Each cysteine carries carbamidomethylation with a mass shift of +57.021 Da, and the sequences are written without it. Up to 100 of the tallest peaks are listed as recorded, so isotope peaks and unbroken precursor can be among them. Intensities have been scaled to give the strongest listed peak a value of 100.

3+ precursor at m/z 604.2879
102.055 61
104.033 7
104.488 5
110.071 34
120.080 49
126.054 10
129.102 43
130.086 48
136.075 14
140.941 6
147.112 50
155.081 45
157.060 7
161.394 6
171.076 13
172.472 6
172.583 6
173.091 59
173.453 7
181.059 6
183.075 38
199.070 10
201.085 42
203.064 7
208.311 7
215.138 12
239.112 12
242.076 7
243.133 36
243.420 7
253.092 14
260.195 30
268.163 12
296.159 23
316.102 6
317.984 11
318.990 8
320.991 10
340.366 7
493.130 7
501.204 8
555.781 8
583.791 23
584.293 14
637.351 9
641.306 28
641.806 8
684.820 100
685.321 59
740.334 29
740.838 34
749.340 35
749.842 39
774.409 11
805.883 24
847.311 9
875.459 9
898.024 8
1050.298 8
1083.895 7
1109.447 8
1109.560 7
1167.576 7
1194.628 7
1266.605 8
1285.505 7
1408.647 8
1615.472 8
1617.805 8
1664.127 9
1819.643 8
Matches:
1) EALESDGSFTHDYVLK, probability 99%
PTMs: none | Chemical formula: C80H119N19O29 | Theoretical neutral mass: 1809.8421 Da | Mass error: -0.1 ppm | Backbone bonds with an ion: 11 of 15 | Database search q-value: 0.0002 | Organism: Brugia malayi
Annotation: 102.055 = a1, 110.071 = H immonium, 120.080 = F immonium, 129.102 = y1-H2O, 130.086 = y1-NH3, 136.075 = Y immonium, 147.112 = y1, 173.091 = a2, 183.075 = b2-H2O, 201.085 = b2, 203.064 = SD internal, 215.138 = LE-CO internal, 239.112 = TH internal, 243.133 = LE internal, 253.092 = HD internal, 260.195 = y2, 296.159 = b3-H2O, 501.204 = FTHD internal, 583.791 = y10²⁺, 584.293 = y10²⁺+i, 637.351 = y5, 641.306 = y11²⁺, 641.806 = y11²⁺+i, 684.820 = y12²⁺, 685.321 = y12²⁺+i, 740.334 = y13-H2O²⁺, 740.838 = y13-H2O²⁺+i, 749.340 = y13²⁺, 749.842 = y13²⁺+i, 774.409 = y6, 805.883 = y14²⁺, 875.459 = y7, 1109.560 = y9

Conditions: The analysed material came from Brugia malayi. Sample conditions: material: whole worms; time: adult female; treatment: PNGase F deglycosylation in 18O water; extract: total tryptic peptides (no enrichment). The digest was prepared with trypsin. MS2 spectra: HCD, acquired on Q Exactive.